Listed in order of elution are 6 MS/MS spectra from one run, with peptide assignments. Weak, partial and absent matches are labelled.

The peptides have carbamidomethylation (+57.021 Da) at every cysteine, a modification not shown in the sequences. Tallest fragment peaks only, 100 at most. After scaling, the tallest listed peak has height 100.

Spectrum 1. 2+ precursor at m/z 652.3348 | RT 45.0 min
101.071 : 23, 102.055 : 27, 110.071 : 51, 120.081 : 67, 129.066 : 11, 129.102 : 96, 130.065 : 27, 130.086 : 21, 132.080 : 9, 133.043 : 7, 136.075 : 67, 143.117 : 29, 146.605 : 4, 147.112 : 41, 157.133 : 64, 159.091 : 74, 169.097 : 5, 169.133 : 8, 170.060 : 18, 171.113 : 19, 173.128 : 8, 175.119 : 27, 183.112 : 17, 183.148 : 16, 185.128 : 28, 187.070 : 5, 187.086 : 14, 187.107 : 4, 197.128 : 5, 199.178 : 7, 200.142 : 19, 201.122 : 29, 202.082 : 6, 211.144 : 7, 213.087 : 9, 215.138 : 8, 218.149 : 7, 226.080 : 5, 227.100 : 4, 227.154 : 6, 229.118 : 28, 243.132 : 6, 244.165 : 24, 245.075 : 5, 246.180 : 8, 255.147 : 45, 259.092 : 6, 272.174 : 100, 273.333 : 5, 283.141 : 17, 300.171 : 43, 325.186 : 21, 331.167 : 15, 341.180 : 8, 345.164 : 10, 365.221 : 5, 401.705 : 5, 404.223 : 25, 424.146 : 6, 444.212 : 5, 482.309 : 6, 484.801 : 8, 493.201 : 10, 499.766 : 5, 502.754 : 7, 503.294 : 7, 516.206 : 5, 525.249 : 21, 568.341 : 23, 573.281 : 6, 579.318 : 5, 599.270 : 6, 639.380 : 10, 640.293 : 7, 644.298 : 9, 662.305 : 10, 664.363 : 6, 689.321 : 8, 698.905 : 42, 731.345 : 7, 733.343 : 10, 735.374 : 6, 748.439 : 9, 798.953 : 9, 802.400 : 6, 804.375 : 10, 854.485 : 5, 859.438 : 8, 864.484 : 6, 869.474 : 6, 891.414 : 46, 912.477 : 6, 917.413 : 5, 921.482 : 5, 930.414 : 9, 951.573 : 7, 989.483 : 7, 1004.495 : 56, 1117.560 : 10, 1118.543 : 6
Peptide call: WLLSAAHCFAK
ID confidence: very high, 99%
Protein match: Transmembrane protease serine 11B (TMPRSS11B, Q86T26)
Annotation:
y1	147.112
y2	218.149
y3	365.221
y4	525.249
y5	662.305
y6	733.343
y7	804.375
y8	891.414
y9	1004.495
y9^2	502.754
b2	300.171
y1-H2O	129.102
y1-NH3	130.086
y2-NH3	201.122
a2	272.174
H immonium	110.071
F immonium	120.081
C(cam) immonium	133.043
W immonium	159.091

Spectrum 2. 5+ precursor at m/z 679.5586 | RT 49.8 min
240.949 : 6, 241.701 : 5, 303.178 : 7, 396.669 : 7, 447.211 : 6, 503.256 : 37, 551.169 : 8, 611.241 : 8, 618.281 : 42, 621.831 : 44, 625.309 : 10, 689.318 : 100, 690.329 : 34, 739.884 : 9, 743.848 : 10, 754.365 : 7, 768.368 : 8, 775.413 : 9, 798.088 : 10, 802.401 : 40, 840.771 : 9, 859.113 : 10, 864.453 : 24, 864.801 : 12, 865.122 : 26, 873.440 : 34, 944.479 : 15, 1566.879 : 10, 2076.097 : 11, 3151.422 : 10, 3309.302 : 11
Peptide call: MIQRLRSEIDHVKKQCANLQAAIADAEQR with an M+1 precursor
ID confidence: high, 85%
Runners-up: another sequence or form - very low, 15%
Annotation:
y2	303.178
y4	503.256
y5	618.281
y6	689.318
y7	802.401
y8	873.440
y9	944.479
b10^2	621.831
b12^2	739.884
b21^3	840.771
b22^3	864.453
b17-H2O	2076.097

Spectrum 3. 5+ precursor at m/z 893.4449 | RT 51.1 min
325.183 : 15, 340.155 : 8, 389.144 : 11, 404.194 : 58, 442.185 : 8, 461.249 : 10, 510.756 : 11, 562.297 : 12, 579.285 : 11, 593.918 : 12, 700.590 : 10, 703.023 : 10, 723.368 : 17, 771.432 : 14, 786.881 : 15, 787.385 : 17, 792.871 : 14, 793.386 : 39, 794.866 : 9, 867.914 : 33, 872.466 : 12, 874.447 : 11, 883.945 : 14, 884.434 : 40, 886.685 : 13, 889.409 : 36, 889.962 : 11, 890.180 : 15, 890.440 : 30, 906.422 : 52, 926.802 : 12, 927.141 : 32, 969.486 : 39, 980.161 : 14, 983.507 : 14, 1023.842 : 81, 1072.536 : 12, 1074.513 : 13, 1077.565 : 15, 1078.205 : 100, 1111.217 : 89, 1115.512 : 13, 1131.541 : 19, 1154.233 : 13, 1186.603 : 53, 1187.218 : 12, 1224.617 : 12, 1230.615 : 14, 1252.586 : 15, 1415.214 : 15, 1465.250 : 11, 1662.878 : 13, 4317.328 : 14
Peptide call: ANKFTETNPQVYYQASLRPYGVTVYHSLRQPYATNPCK with an M+1 precursor
ID confidence: low, 45%
Runners-up: ANKFTETNPQVYYQ[Deamidated]ASLRPYGVTVYHSLRQPYATNPCK - very low, 20%; ANKFTETNPQVYYQASLRPYGVTVYHSLRQPYATN[Deamidated]PCK - very low, 15%; ANKFTETNPQVYYQASLRPYGVTVYHSLRQ[Deamidated]PYATNPCK - very low, 10%
Protein match: Low-density lipoprotein receptor-related protein 2 (LRP2, P98164)
Annotation, taking the likeliest candidate:
y3	404.194
y14^2	867.914
y24^3	926.802
y25^3	969.486
y26^3	1023.842
y27^3	1078.205
y28^3	1111.217
b4	461.249
b5	562.297
b8	906.422
b10	1131.541
b11	1230.615
b20^2	1186.603
b8-NH3	889.409
int(PQV)	325.183
y24^3 M+1	927.141

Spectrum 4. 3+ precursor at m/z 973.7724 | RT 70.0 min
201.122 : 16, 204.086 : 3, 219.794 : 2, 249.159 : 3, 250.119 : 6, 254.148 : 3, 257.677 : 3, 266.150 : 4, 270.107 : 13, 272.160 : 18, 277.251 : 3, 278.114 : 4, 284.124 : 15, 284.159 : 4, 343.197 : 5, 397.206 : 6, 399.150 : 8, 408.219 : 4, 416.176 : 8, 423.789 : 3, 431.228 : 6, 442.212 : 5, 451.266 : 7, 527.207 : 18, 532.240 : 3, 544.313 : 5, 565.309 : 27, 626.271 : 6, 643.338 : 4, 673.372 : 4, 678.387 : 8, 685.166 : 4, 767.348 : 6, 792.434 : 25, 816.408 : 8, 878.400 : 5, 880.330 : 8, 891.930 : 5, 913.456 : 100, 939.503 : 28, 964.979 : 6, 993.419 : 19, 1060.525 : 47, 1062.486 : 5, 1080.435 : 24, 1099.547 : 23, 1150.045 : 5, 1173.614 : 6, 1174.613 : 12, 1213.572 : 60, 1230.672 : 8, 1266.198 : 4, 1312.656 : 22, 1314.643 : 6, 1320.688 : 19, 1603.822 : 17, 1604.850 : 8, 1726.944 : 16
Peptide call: DPALCCYLSPGDEQVNCFNINYLR with an M+1 precursor
ID confidence: high, 90%
Protein match: Extracellular matrix protein 1 (ECM1, Q16610)
Annotation:
y3	451.266
y4	565.309
y5	678.387
y6	792.434
y7	939.503
y8	1099.547
y9	1213.572
y10	1312.656
b3	284.124
b4	397.206
b7	880.330
b8	993.419
b9	1080.435
int(PGD)	270.107
int(PGDE)	399.150
int(PALC)	442.212
int(PGDEQ)	527.207

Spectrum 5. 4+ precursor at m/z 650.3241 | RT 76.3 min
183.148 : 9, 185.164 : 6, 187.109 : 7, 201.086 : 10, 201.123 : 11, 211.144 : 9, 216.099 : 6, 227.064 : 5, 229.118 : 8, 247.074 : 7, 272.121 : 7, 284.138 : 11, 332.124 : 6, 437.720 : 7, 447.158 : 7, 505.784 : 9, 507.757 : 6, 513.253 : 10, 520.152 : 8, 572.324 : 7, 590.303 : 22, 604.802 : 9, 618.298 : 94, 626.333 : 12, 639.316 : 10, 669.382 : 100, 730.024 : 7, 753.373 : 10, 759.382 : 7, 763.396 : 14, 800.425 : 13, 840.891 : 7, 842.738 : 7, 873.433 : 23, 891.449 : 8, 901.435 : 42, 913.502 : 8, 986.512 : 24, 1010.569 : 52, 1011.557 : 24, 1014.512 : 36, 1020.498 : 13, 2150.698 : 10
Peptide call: RNPSYPWLWEDGSPLMPHLFR
ID confidence: high, 90%
Protein match: Oxidized low-density lipoprotein receptor 1 (OLR1, P78380)
Annotation:
y4	572.324
y5	669.382
y6	800.425
y7	913.502
y8	1010.569
y8^2	505.784
b5	618.298
b7	901.435
b8	1014.512
b8^2	507.757
a5	590.303
a7	873.433
a8	986.512
int(PL-CO)	183.148
int(PL)	211.144
int(PW)	284.138

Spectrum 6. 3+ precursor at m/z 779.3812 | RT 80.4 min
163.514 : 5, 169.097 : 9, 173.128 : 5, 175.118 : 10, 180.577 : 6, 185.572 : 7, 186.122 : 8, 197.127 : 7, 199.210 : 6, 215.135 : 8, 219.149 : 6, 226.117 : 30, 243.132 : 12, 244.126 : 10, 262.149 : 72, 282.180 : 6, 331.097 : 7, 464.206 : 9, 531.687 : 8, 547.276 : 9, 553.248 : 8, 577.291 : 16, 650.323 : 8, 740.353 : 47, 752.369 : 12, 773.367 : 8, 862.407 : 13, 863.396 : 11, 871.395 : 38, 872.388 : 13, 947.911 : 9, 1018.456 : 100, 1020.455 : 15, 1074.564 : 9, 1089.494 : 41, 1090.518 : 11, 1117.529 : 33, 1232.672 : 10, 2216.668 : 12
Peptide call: [Acetyl]-CQLKSLGFDKVFMYLSDSR
ID confidence: high, 90%
Protein match: Uromodulin (UMOD, P07911)
Annotation:
y1	175.118
y2	262.149
y4	464.206
y5	577.291
y6	740.353
y7	871.395
y8	1018.456
y9	1117.529
y3-NH3^2	180.577
int(DK)	244.126

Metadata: The sample analysed here came from Homo sapiens. Recorded for this sample: material: urine; method: MStern blot, Q Exactive, 75 min gradient, DDA. Digest: trypsin. Precursors were fragmented using HCD.